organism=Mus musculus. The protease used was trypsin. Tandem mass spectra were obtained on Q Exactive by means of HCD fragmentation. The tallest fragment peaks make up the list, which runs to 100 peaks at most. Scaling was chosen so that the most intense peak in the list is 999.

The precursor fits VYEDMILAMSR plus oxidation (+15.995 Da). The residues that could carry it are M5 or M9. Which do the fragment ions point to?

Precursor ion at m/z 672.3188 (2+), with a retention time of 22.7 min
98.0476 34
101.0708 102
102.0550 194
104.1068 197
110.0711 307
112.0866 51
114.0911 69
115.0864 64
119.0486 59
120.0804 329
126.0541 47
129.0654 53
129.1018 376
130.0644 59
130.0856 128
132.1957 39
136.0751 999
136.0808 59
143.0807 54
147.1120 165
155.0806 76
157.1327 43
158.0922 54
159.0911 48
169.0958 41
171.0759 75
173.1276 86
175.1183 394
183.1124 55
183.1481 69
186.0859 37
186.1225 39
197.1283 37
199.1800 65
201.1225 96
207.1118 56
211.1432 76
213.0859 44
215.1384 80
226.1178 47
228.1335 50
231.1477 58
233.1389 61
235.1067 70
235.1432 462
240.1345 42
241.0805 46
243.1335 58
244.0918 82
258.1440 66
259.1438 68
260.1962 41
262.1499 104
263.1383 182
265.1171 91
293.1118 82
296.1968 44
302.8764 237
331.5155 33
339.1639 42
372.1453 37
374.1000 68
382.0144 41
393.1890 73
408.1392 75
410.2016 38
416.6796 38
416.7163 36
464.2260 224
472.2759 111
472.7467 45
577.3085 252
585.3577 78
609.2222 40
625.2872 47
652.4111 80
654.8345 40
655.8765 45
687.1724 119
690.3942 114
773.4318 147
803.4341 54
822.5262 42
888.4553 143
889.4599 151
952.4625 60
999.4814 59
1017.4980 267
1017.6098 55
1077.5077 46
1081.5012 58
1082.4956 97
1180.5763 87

With the modification on M5 there is a fit to y4 at 464.2260, y5 at 577.3085 and y6 at 690.3942; with it on M9 there is not. The residue carrying it is M5: VYEDM[Oxidation]ILAMSR.

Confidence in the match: very strong, 99%
Annotation: E immonium = 102.06; R-NH3 immonium = 112.09; Y immonium = 136.08; y1-NH3 = 158.09; y1 = 175.12; a2 = 235.14; y2 = 262.15; b2 = 263.14; y3 = 393.19; int(YED) = 408.14; y4 = 464.23; y5 = 577.31; y6 = 690.39; y7-CH4SO = 773.43; y8-CH4SO = 888.46; y8-CH4SO isotope = 889.46; y8 = 952.46; y9-CH4SO = 1017.50; y9 = 1081.50; b9 = 1082.50